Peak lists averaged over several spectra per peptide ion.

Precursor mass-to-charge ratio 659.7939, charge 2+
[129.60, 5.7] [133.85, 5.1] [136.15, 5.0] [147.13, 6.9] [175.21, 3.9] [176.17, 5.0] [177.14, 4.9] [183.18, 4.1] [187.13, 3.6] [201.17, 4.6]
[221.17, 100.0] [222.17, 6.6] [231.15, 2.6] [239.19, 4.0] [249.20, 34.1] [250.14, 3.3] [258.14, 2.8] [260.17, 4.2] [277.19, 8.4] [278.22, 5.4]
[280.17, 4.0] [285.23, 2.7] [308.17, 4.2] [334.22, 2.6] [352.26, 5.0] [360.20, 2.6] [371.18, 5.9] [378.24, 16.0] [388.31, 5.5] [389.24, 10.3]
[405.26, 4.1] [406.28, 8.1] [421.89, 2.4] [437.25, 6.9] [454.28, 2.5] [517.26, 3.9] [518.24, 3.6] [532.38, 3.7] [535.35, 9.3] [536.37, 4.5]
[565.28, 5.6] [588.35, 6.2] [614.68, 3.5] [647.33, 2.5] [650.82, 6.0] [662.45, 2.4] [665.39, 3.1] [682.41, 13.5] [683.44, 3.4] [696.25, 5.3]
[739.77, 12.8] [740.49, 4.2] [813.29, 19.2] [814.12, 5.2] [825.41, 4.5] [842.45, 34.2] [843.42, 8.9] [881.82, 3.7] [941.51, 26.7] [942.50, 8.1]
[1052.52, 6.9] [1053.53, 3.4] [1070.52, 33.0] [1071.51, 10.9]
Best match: TFEVC[Carbamidomethyl]FEQMK, almost certain
Modifications: carbamidomethylation on C5; Matched intensity: 66%; Cleavages seen: 8 of 9
Annotation: {"147.13": "y1", "221.17": "a2", "231.15": "b2-18", "249.20": "b2", "260.17": "y2-18", "278.22": "y2", "360.20": "b3-18", "378.24": "b3", "388.31": "y3-18", "389.24": "y3-17", "406.28": "y3", "421.89": "y6^2", "517.26": "y4-18", "535.35": "y4", "650.82": "parent-18^2", "665.39": "y5-17", "682.41": "y5", "683.44": "y5 13C", "825.41": "y6-17", "842.45": "y6", "843.42": "y6 13C", "941.51": "y7", "942.50": "y7 13C", "1052.52": "y8-18", "1070.52": "y8", "1071.51": "y8 13C"}

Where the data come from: Origin (species): Zea mays. The method of fragmentation was HCD. The fragment scans are low resolution (about ±0.5 m/z).